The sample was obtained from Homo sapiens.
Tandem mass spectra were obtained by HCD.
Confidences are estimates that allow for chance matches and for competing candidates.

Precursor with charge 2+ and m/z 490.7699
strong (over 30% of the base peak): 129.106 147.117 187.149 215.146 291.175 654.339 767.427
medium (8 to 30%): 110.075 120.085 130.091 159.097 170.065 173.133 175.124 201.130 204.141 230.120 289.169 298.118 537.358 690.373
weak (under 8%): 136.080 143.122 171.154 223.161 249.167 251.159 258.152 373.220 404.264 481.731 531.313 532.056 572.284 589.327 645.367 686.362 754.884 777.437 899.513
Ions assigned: y6 = 654.339 | y7 = 767.427 | b6 = 690.373
Best match: VNLYSLSGK (high)
Modified residues: none
Elemental formula: C44H73N11O14
Monoisotopic mass: 979.5338 Da
Mass error: -8.8 ppm
Explained intensity: 21%
Backbone bonds with an ion: 3 of 8
Neutral mass: 979.525 Da
Order not shown by the fragments: V1-N2, Y4-L6, S7-K9